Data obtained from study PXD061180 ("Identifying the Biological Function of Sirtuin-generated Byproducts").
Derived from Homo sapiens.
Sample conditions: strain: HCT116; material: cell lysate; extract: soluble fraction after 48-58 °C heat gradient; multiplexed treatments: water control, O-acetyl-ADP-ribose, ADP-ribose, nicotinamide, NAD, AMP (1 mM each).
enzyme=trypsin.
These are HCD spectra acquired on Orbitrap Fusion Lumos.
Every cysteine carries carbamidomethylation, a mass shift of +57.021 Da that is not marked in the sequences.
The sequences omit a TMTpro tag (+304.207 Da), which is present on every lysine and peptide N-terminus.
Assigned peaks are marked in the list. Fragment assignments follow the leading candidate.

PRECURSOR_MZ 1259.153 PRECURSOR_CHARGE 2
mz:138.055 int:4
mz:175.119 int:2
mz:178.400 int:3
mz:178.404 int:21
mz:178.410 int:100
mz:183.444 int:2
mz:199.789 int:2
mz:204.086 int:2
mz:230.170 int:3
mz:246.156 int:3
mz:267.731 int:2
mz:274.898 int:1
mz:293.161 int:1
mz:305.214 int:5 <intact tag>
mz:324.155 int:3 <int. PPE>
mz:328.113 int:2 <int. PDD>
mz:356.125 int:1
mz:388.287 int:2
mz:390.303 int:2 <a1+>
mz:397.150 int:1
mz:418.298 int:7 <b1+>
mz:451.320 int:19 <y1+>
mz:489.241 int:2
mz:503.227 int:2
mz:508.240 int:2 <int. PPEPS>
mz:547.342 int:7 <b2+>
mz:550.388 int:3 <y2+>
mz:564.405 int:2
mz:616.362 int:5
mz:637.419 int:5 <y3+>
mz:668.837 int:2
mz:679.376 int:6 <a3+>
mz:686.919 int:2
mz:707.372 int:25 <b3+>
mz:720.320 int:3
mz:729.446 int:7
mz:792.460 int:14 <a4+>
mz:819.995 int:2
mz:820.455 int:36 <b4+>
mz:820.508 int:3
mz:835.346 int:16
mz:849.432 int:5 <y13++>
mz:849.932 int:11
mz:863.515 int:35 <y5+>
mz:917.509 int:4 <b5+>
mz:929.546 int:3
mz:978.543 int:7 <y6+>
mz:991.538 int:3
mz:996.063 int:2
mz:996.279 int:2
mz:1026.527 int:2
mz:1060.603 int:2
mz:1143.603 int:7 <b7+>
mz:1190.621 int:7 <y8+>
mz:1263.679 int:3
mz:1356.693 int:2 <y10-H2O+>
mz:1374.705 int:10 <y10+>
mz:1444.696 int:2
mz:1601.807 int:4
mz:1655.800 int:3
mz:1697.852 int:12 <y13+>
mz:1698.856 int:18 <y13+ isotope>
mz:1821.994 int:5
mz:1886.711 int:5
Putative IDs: {"LECLPPEPSPDDPESVK": "firm"}
Mods: only the fixed ones | Elemental formula: C98[13C]14H179N21[15N]4O37S | Share of listed intensity explained: 50% | Bond coverage: 12 of 16 | Species: Homo sapiens